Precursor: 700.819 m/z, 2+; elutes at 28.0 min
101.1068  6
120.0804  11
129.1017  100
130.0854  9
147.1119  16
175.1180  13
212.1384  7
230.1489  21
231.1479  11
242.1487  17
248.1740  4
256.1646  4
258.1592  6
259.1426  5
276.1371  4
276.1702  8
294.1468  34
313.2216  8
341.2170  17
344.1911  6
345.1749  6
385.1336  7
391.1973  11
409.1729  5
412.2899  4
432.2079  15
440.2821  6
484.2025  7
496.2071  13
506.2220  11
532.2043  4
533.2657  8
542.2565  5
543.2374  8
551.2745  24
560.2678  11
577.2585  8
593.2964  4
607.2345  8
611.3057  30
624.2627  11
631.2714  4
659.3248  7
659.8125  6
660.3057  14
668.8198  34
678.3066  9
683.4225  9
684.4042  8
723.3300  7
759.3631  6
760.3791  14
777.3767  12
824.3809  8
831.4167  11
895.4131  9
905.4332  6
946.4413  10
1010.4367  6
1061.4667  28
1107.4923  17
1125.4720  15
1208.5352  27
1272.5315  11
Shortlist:
1. KFDDATVQSDM[+15.9949]K | 99%
Mods: oxidation on M11
Backbone bonds with an ion: 11 of 11
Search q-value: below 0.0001
Measured neutral mass: 1399.623 Da
What each peak is: a1 (101.11); imm. F (120.08); y1-H2O (129.10); y1-NH3 (130.09); y1 (147.11); y2-CH4SO (230.15); a2 (248.17); b2-H2O (258.16); b2-NH3 (259.14); y2-H2O (276.14); b2 (276.17); y2 (294.15); y3-CH4SO (345.17); b3 (391.20); y3 (409.17); y4-CH4SO (432.21); y4 (496.21); b4 (506.22); y5-CH4SO (560.27); b5 (577.26); y5-NH3 (607.23); y5 (624.26); p-CH4SO²⁺ (668.82); b6 (678.31); y6 (723.33); b7-H2O (759.36); y7-CH4SO (760.38); b7 (777.38); y7 (824.38); y8-CH4SO (831.42); y8 (895.41); b8 (905.43); y9-CH4SO (946.44); y9 (1010.44); y10-CH4SO (1061.47); b10 (1107.49); y10 (1125.47); y11-CH4SO (1208.54); y11 (1272.53)

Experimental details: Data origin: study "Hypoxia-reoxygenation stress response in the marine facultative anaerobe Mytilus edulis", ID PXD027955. Organism of origin: Mytilus edulis. Recorded for this sample: material: digestive gland mitochondria; extract: phosphoprotein enrichment; treatment: hypoxia-reoxygenation (10 min anoxia, 15 min reoxygenation). The proteins had been digested by trypsin. Recorded on Q Exactive.